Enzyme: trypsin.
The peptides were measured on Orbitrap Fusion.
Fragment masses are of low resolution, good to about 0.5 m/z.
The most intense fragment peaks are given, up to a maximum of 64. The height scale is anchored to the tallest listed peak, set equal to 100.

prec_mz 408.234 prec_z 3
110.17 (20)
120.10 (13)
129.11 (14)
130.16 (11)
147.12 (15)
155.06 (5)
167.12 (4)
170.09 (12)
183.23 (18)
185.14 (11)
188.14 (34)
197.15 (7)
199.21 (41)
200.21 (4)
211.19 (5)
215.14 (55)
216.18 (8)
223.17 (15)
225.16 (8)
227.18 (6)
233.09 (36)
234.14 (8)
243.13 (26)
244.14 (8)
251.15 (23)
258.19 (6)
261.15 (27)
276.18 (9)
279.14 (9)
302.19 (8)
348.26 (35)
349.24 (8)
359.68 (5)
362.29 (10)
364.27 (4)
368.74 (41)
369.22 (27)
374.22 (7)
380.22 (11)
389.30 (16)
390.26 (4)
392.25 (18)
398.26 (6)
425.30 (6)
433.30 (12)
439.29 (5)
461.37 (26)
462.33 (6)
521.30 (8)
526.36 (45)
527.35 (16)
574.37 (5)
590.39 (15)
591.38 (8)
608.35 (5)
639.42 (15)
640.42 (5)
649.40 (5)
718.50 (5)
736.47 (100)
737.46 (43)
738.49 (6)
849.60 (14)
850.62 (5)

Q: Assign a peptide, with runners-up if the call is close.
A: MEIIPIHIEK - confident

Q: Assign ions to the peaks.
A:
m/z 110.17: Imm-H
m/z 129.11: y1-H2O
m/z 147.12: y1
m/z 233.09: a2
m/z 243.13: b2-H2O
m/z 258.19: y2-H2O
m/z 261.15: b2
m/z 276.18: y2
m/z 368.74: y6²⁺
m/z 374.22: b3
m/z 389.30: y3
m/z 390.26: y3 iso1
m/z 425.30: y7²⁺
m/z 526.36: y4
m/z 527.35: y4 iso1
m/z 639.42: y5
m/z 640.42: y5 iso1
m/z 718.50: y6-H2O
m/z 736.47: y6
m/z 737.46: y6 iso1
m/z 849.60: y7
m/z 850.62: y7 iso1

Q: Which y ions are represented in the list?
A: y1, y2, y3, y4, y5, y6 and y7.

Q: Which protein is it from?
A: F420-dependent oxidoreductase, putative (Nmar_0667, A9A3D4), residues 1 to 10.

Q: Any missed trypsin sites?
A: It has none.